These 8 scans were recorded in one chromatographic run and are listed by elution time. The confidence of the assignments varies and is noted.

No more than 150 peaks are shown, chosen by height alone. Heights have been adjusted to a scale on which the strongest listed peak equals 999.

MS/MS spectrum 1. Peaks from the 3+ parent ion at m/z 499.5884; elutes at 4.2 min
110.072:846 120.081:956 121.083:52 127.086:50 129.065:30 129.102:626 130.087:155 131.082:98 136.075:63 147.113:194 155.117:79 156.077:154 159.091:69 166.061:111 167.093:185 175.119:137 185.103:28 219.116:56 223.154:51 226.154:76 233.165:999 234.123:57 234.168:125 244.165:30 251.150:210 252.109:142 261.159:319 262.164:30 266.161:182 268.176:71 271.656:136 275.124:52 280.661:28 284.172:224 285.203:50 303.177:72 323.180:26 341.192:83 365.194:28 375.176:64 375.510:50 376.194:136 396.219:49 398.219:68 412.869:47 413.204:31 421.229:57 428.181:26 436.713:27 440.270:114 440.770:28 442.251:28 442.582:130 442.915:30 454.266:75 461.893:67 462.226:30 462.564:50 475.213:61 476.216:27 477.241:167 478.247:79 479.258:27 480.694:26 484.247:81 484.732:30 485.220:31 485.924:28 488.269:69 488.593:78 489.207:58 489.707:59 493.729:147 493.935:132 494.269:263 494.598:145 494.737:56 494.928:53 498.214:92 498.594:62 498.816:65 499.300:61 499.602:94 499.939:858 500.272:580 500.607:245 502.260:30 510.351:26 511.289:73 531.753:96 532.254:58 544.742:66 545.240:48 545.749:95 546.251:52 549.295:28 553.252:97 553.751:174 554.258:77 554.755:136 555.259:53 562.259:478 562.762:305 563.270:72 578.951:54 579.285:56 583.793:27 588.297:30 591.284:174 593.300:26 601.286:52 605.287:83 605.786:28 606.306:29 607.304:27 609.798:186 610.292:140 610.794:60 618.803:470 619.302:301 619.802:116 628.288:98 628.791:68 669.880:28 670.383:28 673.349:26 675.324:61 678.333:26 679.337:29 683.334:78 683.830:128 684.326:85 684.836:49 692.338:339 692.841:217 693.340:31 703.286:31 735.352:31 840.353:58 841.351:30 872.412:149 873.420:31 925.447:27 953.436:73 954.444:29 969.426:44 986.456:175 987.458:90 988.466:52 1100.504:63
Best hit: LFIHNHEQH(+57.02)HK 35%; else LFIHNHE(+57.02)QHHK 15%; else LFIHNHEQHH(+57.02)K 15%; else LFIHNH(+57.02)EQHHK 10%
Positional isomers that this scan does not fully resolve.
Neutral mass: 1495.743 Da
Interpreted peaks for the leading candidate:
m/z 110.07: imm H
m/z 120.08: imm F
m/z 121.08: imm F+i
m/z 129.10: y1-18
m/z 130.09: y1-17
m/z 147.11: y1
m/z 223.15: internal-IH-28
m/z 233.17: a2
m/z 234.17: a2+i
m/z 251.15: internal-IH
m/z 252.11: internal-HN
m/z 261.16: b2
m/z 262.16: b2+i
m/z 266.16: y2-18
m/z 284.17: y2
m/z 365.19: internal-IHN
m/z 375.18: y8^3
m/z 375.51: y8^3+i
m/z 398.22: internal-FIH
m/z 412.87: y9^3
m/z 413.20: y9^3+i
m/z 436.71: y6^2
m/z 461.89: y10^3
m/z 462.23: y10^3+i
m/z 485.22: y7-17^2
m/z 493.73: y7^2
m/z 553.25: y8-18^2
m/z 553.75: y8-17^2
m/z 554.26: y8-17^2+i
m/z 562.26: y8^2
m/z 562.76: y8^2+i
m/z 588.30: y4-18
m/z 606.31: y4
m/z 609.80: y9-18^2
m/z 610.29: y9-17^2
m/z 610.79: y9-17^2+i
m/z 618.80: y9^2
m/z 619.30: y9^2+i
m/z 619.80: y9^2+2i
m/z 683.33: y10-18^2
m/z 683.83: y10-17^2
m/z 684.33: y10-17^2+i
m/z 692.34: y10^2
m/z 692.84: y10^2+i
m/z 693.34: y10^2+2i
m/z 735.35: y5
m/z 872.41: y6
m/z 873.42: y6+i
m/z 969.43: y7-17
m/z 986.46: y7
m/z 987.46: y7+i
m/z 988.47: y7+2i

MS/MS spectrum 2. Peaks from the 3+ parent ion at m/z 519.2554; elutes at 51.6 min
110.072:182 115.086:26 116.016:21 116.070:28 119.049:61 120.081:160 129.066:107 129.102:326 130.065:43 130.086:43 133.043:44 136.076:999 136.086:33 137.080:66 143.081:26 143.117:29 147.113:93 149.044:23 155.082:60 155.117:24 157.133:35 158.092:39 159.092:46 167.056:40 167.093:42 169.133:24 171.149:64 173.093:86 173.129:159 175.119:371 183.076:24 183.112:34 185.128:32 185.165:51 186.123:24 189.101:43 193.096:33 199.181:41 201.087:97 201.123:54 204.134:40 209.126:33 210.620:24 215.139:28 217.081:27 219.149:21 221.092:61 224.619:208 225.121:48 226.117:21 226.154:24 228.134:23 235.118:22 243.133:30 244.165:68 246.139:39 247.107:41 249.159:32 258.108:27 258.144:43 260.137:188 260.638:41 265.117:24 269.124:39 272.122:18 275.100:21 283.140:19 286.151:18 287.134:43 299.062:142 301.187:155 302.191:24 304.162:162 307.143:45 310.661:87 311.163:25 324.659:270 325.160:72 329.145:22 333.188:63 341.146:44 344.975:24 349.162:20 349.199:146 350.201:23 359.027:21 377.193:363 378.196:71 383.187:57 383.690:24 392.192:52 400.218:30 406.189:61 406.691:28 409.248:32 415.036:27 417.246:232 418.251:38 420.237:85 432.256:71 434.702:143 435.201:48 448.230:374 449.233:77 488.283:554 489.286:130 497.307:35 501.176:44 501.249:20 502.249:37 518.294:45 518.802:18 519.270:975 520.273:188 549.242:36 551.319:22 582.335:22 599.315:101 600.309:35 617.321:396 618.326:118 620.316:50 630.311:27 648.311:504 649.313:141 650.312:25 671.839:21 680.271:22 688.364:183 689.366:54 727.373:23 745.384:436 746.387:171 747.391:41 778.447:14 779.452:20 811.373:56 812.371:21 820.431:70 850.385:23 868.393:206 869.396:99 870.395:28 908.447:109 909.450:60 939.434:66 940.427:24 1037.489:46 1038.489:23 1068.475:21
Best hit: (+26.02)-VGGHAAEYGAEALER 85%
Modifications: an acetaldehyde adduct on the N-terminus | Backbone bonds with an ion: 12 of 14 | Species: Bos taurus | Neutral mass: 1554.744 Da
Interpreted peaks:
m/z 110.07: imm H
m/z 115.09: internal-AA-28
m/z 129.07: internal-GA
m/z 136.08: imm Y
m/z 137.08: imm Y+i
m/z 143.08: internal-AA
m/z 155.12: a2
m/z 157.13: internal-AL-28
m/z 158.09: y1-17
m/z 173.09: internal-AE-28
m/z 175.12: y1
m/z 183.08: internal-AE-18
m/z 183.11: b2
m/z 185.13: internal-AL
m/z 189.10: b4^2
m/z 193.10: internal-YG-28
m/z 201.09: internal-AE
m/z 209.13: y3^2
m/z 215.14: internal-LE-28
m/z 221.09: internal-YG
m/z 224.62: b5^2
m/z 225.12: b5^2+i
m/z 243.13: internal-LE
m/z 258.11: internal-GAE
m/z 260.14: b6^2
m/z 260.64: b6^2+i
m/z 272.12: internal-AAE
m/z 286.15: y2-18
m/z 287.13: y2-17
m/z 304.16: y2
m/z 324.66: b7^2
m/z 325.16: b7^2+i
m/z 329.15: internal-GAEA
m/z 349.20: a4
m/z 350.20: a4+i
m/z 377.19: b4
m/z 378.20: b4+i
m/z 400.22: y3-17
m/z 406.19: b8^2
m/z 406.69: b8^2+i
m/z 417.25: y3
m/z 418.25: y3+i
m/z 420.24: a5
m/z 434.70: b9^2
m/z 435.20: b9^2+i
m/z 448.23: b5
m/z 449.23: b5+i
m/z 488.28: y4
m/z 489.29: y4+i
m/z 599.32: y5-18
m/z 617.32: y5
m/z 618.33: y5+i
m/z 620.32: a7
m/z 648.31: b7
m/z 649.31: b7+i
m/z 650.31: b7+2i
m/z 688.36: y6
m/z 689.37: y6+i
m/z 727.37: y7-18
m/z 745.38: y7
m/z 746.39: y7+i
m/z 747.39: y7+2i
m/z 811.37: b8
m/z 812.37: b8+i
m/z 850.39: b9-18
m/z 868.39: b9
m/z 869.40: b9+i
m/z 870.40: b9+2i
m/z 908.45: y8
m/z 909.45: y8+i
m/z 939.43: b10
m/z 1037.49: y9
m/z 1038.49: y9+i
m/z 1068.48: b11

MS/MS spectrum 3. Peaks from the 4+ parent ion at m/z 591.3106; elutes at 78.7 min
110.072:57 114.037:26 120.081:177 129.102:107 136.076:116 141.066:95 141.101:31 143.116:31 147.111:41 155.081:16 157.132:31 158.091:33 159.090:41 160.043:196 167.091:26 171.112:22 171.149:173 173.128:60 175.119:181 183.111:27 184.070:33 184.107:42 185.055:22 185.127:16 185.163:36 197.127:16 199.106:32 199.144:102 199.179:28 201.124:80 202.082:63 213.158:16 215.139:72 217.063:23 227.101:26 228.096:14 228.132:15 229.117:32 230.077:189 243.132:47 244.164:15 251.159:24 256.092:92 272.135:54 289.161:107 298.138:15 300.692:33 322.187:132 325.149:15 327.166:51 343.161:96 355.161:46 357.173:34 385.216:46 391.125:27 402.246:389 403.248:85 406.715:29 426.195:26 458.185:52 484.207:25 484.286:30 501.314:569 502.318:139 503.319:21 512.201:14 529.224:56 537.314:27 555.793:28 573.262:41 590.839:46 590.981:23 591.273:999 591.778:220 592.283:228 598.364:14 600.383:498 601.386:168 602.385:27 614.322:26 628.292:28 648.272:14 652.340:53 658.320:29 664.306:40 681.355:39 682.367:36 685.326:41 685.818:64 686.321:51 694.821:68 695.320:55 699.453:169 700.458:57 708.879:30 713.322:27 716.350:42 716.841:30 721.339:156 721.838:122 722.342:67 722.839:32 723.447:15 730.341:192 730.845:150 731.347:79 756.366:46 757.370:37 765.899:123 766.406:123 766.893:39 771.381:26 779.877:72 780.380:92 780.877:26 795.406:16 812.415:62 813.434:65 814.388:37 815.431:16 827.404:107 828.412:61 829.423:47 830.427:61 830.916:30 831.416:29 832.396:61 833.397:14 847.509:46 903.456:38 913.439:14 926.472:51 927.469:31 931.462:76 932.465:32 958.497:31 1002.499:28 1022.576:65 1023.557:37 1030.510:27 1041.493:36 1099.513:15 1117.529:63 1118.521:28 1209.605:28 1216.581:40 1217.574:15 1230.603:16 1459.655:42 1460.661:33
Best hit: no confident match
Neutral mass: 2361.213 Da

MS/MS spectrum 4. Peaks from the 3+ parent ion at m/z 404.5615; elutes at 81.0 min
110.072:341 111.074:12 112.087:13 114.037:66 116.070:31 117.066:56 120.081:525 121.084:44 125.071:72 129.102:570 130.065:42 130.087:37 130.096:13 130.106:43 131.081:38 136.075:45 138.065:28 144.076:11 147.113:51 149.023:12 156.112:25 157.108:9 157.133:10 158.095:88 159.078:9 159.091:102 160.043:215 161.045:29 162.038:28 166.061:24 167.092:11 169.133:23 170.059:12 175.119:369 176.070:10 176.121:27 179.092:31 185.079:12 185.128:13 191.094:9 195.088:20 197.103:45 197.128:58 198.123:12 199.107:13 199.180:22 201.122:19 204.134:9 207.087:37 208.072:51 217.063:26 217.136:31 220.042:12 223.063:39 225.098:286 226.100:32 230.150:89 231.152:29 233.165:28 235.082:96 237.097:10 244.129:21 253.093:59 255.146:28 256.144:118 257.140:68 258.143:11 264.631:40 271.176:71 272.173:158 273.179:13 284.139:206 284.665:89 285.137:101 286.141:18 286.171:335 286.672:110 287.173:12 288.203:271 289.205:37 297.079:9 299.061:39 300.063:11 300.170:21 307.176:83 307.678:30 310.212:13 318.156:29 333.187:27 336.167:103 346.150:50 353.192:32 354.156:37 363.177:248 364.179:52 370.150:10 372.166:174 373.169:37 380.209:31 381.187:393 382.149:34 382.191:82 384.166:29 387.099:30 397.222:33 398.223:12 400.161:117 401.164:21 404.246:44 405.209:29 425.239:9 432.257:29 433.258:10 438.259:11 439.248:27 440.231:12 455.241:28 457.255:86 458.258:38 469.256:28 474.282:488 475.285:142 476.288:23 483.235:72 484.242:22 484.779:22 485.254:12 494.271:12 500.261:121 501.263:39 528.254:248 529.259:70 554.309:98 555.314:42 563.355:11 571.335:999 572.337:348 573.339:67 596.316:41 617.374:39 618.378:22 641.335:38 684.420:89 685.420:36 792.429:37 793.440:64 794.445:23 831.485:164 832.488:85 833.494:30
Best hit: (+57.02)-VSHFLPWIR 70%
Neutral mass: 1210.663 Da
Interpreted peaks:
m/z 110.07: imm H
m/z 111.07: imm H+i
m/z 112.09: imm R-17
m/z 120.08: imm F
m/z 121.08: imm F+i
m/z 129.10: a1
m/z 157.11: y1-18
m/z 159.09: imm W
m/z 175.12: y1
m/z 176.12: y1+i
m/z 197.10: internal-SH-28
m/z 207.09: internal-SH-18
m/z 225.10: internal-SH
m/z 226.10: internal-SH+i
m/z 244.13: b2
m/z 256.14: internal-PW-28
m/z 257.14: internal-HF-28
m/z 258.14: internal-HF-28+i
m/z 264.63: b4^2
m/z 271.18: y2-17
m/z 284.14: internal-PW
m/z 285.14: internal-HF
m/z 286.14: internal-HF+i
m/z 286.17: y4^2
m/z 286.67: y4^2+i
m/z 287.17: y4^2+2i
m/z 288.20: y2
m/z 289.21: y2+i
m/z 300.17: internal-WI
m/z 353.19: a3
m/z 354.16: internal-SHF-18
m/z 363.18: b3-18
m/z 364.18: b3-18+i
m/z 372.17: internal-SHF
m/z 373.17: internal-SHF+i
m/z 381.19: b3
m/z 382.19: b3+i
m/z 397.22: internal-LPW
m/z 398.22: internal-LPW+i
m/z 457.26: y3-17
m/z 458.26: y3-17+i
m/z 474.28: y3
m/z 475.29: y3+i
m/z 476.29: y3+2i
m/z 484.78: y7^2
m/z 500.26: a4
m/z 501.26: a4+i
m/z 528.25: b4
m/z 529.26: b4+i
m/z 554.31: y4-17
m/z 555.31: y4-17+i
m/z 571.34: y4
m/z 572.34: y4+i
m/z 573.34: y4+2i
m/z 641.34: b5
m/z 684.42: y5
m/z 685.42: y5+i
m/z 831.49: y6
m/z 832.49: y6+i
m/z 833.49: y6+2i

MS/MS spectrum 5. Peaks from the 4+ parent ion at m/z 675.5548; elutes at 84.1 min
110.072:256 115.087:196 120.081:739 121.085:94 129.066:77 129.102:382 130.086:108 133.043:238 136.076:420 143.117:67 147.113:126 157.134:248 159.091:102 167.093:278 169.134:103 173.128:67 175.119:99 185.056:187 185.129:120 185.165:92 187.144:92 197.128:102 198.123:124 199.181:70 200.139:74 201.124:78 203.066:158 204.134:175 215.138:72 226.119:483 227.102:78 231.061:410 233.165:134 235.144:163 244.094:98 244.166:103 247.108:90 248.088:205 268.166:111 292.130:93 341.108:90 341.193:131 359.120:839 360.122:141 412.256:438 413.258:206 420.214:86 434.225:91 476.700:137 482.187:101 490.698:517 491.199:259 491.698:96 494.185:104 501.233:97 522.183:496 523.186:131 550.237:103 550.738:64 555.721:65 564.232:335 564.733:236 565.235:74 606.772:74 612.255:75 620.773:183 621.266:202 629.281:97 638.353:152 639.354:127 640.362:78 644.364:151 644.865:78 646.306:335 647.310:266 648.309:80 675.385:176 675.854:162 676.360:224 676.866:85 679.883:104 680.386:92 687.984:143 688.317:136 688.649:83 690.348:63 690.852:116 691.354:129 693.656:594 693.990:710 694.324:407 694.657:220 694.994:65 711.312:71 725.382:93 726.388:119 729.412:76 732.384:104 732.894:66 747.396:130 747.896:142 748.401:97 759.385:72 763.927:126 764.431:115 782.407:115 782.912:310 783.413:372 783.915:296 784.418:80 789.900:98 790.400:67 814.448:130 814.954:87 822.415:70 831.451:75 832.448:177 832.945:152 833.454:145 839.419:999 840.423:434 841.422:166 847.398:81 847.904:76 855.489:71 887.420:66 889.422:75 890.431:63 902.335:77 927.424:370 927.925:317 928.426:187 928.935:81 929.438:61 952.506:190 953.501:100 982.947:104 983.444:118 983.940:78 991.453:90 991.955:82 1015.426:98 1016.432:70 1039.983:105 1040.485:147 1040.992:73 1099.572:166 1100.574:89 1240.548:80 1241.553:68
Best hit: DDQYVPQC(+57.02)DDLGH(+57.02)FIPLQC(+57.02)HGK 70%
Neutral mass: 2698.190 Da
Interpreted peaks:
m/z 110.07: imm H
m/z 120.08: imm F
m/z 121.09: imm F+i
m/z 129.10: y1-18
m/z 130.09: y1-17
m/z 133.04: imm C(cam)
m/z 136.08: imm Y
m/z 147.11: y1
m/z 169.13: internal-VP-28
m/z 197.13: internal-VP
m/z 198.12: internal-PQ-28
m/z 203.07: a2
m/z 204.13: y2
m/z 226.12: internal-PQ
m/z 231.06: b2
m/z 244.09: internal-DQ
m/z 292.13: internal-QY
m/z 341.11: b3-18
m/z 341.19: y3
m/z 359.12: b3
m/z 360.12: b3+i
m/z 420.21: y7^2
m/z 494.19: a4
m/z 522.18: b4
m/z 523.19: b4+i
m/z 612.26: y5-17
m/z 629.28: y5
m/z 693.66: y17^3
m/z 693.99: y17^3+i
m/z 694.32: y17^3+2i
m/z 694.66: y17^3+3i
m/z 732.38: y12^2
m/z 789.90: y13^2
m/z 790.40: y13^2+i
m/z 839.42: y7
m/z 840.42: y7+i
m/z 841.42: y7+2i
m/z 927.42: y15^2
m/z 927.93: y15^2+i
m/z 928.43: y15^2+2i
m/z 928.94: y15^2+3i
m/z 952.51: y8
m/z 982.95: y16-17^2
m/z 983.44: y16-17^2+i
m/z 983.94: y16-17^2+2i
m/z 991.45: y16^2
m/z 991.96: y16^2+i
m/z 1039.98: y17^2
m/z 1040.49: y17^2+i
m/z 1040.99: y17^2+2i
m/z 1099.57: y9
m/z 1100.57: y9+i

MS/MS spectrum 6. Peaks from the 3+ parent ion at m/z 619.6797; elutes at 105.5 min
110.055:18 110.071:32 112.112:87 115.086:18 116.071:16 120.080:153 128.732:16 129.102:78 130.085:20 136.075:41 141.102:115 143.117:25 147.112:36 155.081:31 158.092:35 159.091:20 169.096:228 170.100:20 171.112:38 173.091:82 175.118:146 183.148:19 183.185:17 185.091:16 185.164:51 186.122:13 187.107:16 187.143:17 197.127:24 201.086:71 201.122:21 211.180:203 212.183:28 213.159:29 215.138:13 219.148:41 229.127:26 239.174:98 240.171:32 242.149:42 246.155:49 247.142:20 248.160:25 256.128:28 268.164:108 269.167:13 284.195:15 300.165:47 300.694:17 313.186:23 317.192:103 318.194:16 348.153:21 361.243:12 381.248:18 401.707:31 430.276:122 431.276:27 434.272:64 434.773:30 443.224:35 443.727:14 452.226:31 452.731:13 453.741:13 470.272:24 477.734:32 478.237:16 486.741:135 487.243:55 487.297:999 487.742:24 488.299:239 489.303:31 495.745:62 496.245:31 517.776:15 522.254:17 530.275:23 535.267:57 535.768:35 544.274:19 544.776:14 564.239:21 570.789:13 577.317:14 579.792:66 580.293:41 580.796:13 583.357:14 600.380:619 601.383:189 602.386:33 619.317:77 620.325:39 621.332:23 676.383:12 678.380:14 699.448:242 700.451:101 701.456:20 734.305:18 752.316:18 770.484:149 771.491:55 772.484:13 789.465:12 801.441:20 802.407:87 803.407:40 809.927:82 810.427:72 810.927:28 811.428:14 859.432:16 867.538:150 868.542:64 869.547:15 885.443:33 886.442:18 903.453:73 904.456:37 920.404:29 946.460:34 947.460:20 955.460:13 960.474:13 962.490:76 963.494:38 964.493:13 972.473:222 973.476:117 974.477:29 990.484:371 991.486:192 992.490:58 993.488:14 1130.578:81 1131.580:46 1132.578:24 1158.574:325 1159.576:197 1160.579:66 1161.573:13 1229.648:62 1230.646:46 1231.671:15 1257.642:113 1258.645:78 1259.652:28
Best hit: (+26.02)-VLYREDTSPAVLGLAAR 80%
Neutral mass: 1856.017 Da
Interpreted peaks:
m/z 136.08: imm Y
m/z 141.10: internal-PA-28
m/z 143.12: internal-AV-28
m/z 158.09: y1-17
m/z 169.10: internal-PA
m/z 170.10: internal-PA+i
m/z 171.11: internal-AV
m/z 175.12: y1
m/z 185.09: internal-SP
m/z 185.16: internal-VL-28
m/z 211.18: a2
m/z 212.18: a2+i
m/z 213.16: internal-VL
m/z 229.13: y2-17
m/z 239.17: b2
m/z 242.15: internal-GLA
m/z 246.16: y2
m/z 256.13: internal-SPA
m/z 268.16: internal-PAV
m/z 269.17: internal-PAV+i
m/z 284.20: internal-AVL
m/z 300.17: y3-17
m/z 300.69: y6^2
m/z 313.19: internal-GLAA
m/z 317.19: y3
m/z 318.19: y3+i
m/z 381.25: internal-PAVL
m/z 401.71: b6^2
m/z 430.28: y4
m/z 431.28: y4+i
m/z 434.27: y9^2
m/z 434.77: y9^2+i
m/z 443.22: b7-18^2
m/z 443.73: b7-18^2+i
m/z 452.23: b7^2
m/z 452.73: b7^2+i
m/z 470.27: y5-17
m/z 486.74: b8-18^2
m/z 487.24: b8-18^2+i
m/z 487.30: y5
m/z 487.74: b8-18^2+2i
m/z 488.30: y5+i
m/z 489.30: y5+2i
m/z 495.75: b8^2
m/z 496.25: b8^2+i
m/z 535.27: b9-18^2
m/z 535.77: b9-18^2+i
m/z 544.27: b9^2
m/z 544.78: b9^2+i
m/z 564.24: internal-YRED
m/z 570.79: b10-18^2
m/z 577.32: y12-17^2
m/z 579.79: b10^2
m/z 580.29: b10^2+i
m/z 580.80: b10^2+2i
m/z 583.36: y6-17
m/z 600.38: y6
m/z 601.38: y6+i
m/z 602.39: y6+2i
m/z 699.45: y7
m/z 700.45: y7+i
m/z 701.46: y7+2i
m/z 770.48: y8
m/z 771.49: y8+i
m/z 802.41: b6
m/z 803.41: b6+i
m/z 809.93: y15^2
m/z 810.43: y15^2+i
m/z 810.93: y15^2+2i
m/z 811.43: y15^2+3i
m/z 867.54: y9
m/z 868.54: y9+i
m/z 869.55: y9+2i
m/z 885.44: b7-18
m/z 886.44: b7-18+i
m/z 903.45: b7
m/z 904.46: b7+i
m/z 962.49: a8
m/z 963.49: a8+i
m/z 964.49: a8+2i
m/z 972.47: b8-18
m/z 973.48: b8-18+i
m/z 974.48: b8-18+2i
m/z 990.48: b8
m/z 991.49: b8+i
m/z 992.49: b8+2i
m/z 993.49: b8+3i
m/z 1130.58: a10
m/z 1131.58: a10+i
m/z 1132.58: a10+2i
m/z 1158.57: b10
m/z 1159.58: b10+i
m/z 1160.58: b10+2i
m/z 1161.57: b10+3i
m/z 1229.65: a11
m/z 1230.65: a11+i
m/z 1257.64: b11
m/z 1258.65: b11+i
m/z 1259.65: b11+2i

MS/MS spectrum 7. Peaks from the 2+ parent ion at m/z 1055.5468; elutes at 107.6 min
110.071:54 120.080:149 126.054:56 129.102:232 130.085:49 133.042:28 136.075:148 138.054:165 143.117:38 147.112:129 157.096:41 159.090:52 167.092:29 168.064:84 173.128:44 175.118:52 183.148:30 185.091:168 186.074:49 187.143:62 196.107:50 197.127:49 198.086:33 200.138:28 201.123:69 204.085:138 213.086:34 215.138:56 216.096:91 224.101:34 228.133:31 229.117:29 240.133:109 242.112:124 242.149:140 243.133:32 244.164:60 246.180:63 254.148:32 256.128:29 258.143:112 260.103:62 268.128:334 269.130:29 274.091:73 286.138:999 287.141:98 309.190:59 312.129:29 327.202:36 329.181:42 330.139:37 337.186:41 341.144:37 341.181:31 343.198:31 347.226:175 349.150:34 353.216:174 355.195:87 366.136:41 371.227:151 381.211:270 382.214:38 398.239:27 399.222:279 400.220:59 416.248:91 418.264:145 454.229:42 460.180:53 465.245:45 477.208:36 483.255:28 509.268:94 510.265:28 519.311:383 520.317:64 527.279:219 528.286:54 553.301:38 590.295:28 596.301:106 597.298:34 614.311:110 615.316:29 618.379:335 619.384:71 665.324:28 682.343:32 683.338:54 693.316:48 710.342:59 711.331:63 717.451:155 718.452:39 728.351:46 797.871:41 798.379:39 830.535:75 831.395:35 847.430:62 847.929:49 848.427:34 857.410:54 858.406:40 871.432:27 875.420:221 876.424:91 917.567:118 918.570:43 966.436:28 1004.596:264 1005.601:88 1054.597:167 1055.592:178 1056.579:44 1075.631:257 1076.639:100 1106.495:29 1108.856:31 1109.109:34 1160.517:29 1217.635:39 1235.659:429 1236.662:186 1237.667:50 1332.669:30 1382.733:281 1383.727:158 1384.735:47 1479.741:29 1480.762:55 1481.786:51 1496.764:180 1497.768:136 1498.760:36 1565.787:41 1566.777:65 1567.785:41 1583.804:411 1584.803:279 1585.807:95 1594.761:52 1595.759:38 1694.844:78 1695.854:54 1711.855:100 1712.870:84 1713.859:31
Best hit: (+26.02)-TGTLQSNFC(+57.02)ASSLVVTATVK 80%
Neutral mass: 2109.079 Da
Interpreted peaks:
m/z 120.08: imm F
m/z 129.10: y1-18
m/z 130.09: y1-17
m/z 133.04: imm C(cam)
m/z 147.11: y1
m/z 157.10: a2
m/z 173.13: internal-SL-28
m/z 185.09: b2
m/z 187.14: internal-TL-28
m/z 197.13: internal-TL-18
m/z 198.09: internal-QS-18
m/z 201.12: internal-SL
m/z 215.14: internal-TL
m/z 216.10: internal-QS
m/z 242.15: internal-LQ
m/z 246.18: y2
m/z 258.14: a3
m/z 268.13: b3-18
m/z 269.13: b3-18+i
m/z 286.14: b3
m/z 287.14: b3+i
m/z 312.13: internal-QSN-18
m/z 329.18: internal-LQS
m/z 330.14: internal-QSN
m/z 343.20: internal-TLQ
m/z 347.23: y3
m/z 349.15: internal-SNF
m/z 371.23: a4
m/z 381.21: b4-18
m/z 382.21: b4-18+i
m/z 399.22: b4
m/z 418.26: y4
m/z 477.21: internal-QSNF
m/z 509.27: b5-18
m/z 519.31: y5
m/z 520.32: y5+i
m/z 527.28: b5
m/z 528.29: b5+i
m/z 596.30: b6-18
m/z 597.30: b6-18+i
m/z 614.31: b6
m/z 615.32: b6+i
m/z 618.38: y6
m/z 619.38: y6+i
m/z 710.34: b7-18
m/z 711.33: b7-17
m/z 717.45: y7
m/z 718.45: y7+i
m/z 728.35: b7
m/z 830.54: y8
m/z 847.43: y16-18^2
m/z 847.93: y16-18^2+i
m/z 848.43: y16-18^2+2i
m/z 857.41: b8-18
m/z 858.41: b8-18+i
m/z 875.42: b8
m/z 876.42: b8+i
m/z 917.57: y9
m/z 918.57: y9+i
m/z 1004.60: y10
m/z 1005.60: y10+i
m/z 1075.63: y11
m/z 1076.64: y11+i
m/z 1106.50: b10
m/z 1235.66: y12
m/z 1236.66: y12+i
m/z 1237.67: y12+2i
m/z 1382.73: y13
m/z 1383.73: y13+i
m/z 1384.74: y13+2i
m/z 1479.74: y14-17
m/z 1496.76: y14
m/z 1497.77: y14+i
m/z 1498.76: y14+2i
m/z 1565.79: y15-18
m/z 1566.78: y15-17
m/z 1567.79: y15-17+i
m/z 1583.80: y15
m/z 1584.80: y15+i
m/z 1585.81: y15+2i
m/z 1694.84: y16-17
m/z 1695.85: y16-17+i
m/z 1711.86: y16
m/z 1712.87: y16+i

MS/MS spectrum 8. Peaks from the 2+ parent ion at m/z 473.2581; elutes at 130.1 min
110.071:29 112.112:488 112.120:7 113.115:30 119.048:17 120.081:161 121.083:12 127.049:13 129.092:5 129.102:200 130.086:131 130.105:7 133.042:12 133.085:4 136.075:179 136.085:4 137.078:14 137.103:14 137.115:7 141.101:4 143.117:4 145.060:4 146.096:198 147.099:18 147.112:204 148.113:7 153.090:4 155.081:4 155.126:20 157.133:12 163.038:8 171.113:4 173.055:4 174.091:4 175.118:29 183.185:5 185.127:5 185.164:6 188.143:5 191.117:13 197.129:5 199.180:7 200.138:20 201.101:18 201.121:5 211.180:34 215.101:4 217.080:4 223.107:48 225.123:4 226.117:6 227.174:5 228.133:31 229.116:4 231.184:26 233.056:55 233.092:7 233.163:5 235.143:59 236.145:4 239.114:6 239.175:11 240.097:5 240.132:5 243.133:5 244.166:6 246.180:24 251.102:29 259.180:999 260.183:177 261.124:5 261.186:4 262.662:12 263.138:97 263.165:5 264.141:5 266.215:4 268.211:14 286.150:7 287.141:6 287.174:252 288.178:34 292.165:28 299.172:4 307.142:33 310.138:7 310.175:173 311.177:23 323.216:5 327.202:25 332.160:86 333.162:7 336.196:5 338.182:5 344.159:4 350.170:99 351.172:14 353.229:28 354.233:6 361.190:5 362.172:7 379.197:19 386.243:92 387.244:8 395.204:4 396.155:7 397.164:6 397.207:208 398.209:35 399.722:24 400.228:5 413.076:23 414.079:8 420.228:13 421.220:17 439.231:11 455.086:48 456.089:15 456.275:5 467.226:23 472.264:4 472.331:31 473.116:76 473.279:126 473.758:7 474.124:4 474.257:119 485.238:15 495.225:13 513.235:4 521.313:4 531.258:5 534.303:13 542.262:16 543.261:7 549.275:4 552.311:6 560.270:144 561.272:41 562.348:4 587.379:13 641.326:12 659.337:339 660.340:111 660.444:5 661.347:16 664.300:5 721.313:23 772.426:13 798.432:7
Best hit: (+26.02)-FIVYSYK 85%
Modifications: an acetaldehyde adduct on the N-terminus | Backbone bonds with an ion: 6 of 6 | Species: Homo sapiens | Neutral mass: 944.502 Da
Interpreted peaks:
m/z 120.08: imm F
m/z 121.08: imm F+i
m/z 129.10: y1-18
m/z 130.09: y1-17
m/z 130.11: y1-18+i
m/z 136.08: imm Y
m/z 137.08: imm Y+i
m/z 146.10: a1
m/z 147.10: a1+i
m/z 147.11: y1
m/z 148.11: y1+i
m/z 174.09: b1
m/z 223.11: internal-YS-28
m/z 233.09: internal-YS-18
m/z 235.14: internal-VY-28
m/z 236.15: internal-VY-28+i
m/z 251.10: internal-YS
m/z 259.18: a2
m/z 260.18: a2+i
m/z 261.19: a2+2i
m/z 263.14: internal-VY
m/z 264.14: internal-VY+i
m/z 287.17: b2
m/z 288.18: b2+i
m/z 292.17: y2-18
m/z 310.18: y2
m/z 311.18: y2+i
m/z 332.16: internal-VYS-18
m/z 333.16: internal-VYS-18+i
m/z 350.17: internal-VYS
m/z 351.17: internal-VYS+i
m/z 379.20: y3-18
m/z 386.24: b3
m/z 387.24: b3+i
m/z 397.21: y3
m/z 398.21: y3+i
m/z 513.24: internal-VYSY
m/z 542.26: y4-18
m/z 543.26: y4-18+i
m/z 560.27: y4
m/z 561.27: y4+i
m/z 641.33: y5-18
m/z 659.34: y5
m/z 660.34: y5+i
m/z 661.35: y5+2i
m/z 772.43: y6

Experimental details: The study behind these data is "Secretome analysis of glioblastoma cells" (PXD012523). In terms of species, the sample is from Homo sapiens. Conditions of this sample: strain: LN308 glioblastoma cell line; material: conditioned medium (secretome); medium: serum-free DMEM; extract: ethanol-precipitated proteins, tryptic digest. The enzyme used for digestion was trypsin. Instrument: Q Exactive (fragmentation by HCD).